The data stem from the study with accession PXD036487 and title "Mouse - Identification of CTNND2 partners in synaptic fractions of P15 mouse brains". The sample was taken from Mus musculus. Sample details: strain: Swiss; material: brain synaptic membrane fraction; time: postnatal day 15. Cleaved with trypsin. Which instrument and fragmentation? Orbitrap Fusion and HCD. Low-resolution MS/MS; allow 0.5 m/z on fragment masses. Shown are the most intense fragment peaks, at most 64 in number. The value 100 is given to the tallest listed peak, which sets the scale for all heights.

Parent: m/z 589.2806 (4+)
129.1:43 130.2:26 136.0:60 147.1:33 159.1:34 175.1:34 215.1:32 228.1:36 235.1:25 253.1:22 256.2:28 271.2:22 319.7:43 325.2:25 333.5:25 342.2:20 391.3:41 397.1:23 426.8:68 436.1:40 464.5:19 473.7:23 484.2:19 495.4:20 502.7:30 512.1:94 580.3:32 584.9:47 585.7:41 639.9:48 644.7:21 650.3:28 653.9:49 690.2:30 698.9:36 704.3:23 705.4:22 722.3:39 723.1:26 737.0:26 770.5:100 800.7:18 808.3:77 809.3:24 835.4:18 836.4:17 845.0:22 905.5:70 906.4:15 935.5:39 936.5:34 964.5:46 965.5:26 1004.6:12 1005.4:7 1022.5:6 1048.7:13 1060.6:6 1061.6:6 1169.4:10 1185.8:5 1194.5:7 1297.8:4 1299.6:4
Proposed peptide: HDGKEVDEGDSHLNVQVSNFK
Conf.: 99%
Modified residues: none | Theoretical neutral mass: 2353.0935 Da | Precursor error: -0.1 ppm | Share of listed intensity explained: 34% | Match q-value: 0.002 | From protein: Metadherin (Mtdh, F6ZQL0) | Position in protein: 86-106 | Stretches of unproven order: H1-D2, G3-K4, E5-V6, E8-G9, D10-S11, Q16-V17, S18-F20
Fragment matches: [(147.1, "y(1)"), (495.4, "y(4)"), (722.3, "y(6)"), (935.5, "y(8)"), (1048.7, "y(9)"), (1185.8, "y(10)"), (845.0, "y(15)^2"), (639.9, "y(17)^3"), (253.1, "b(2)"), (333.5, "b(6)^2"), (391.3, "b(7)^2"), (484.2, "b(9)^2"), (1169.4, "b(11)"), (653.9, "b(12)^2"), (512.1, "b(14)^3"), (737.0, "b(20)^3"), (129.1, "y(1)-H2O"), (704.3, "y(6)-H2O"), (235.1, "b(2)-H2O"), (644.7, "b(12)-H2O^2"), (584.9, "p-H2O^4")]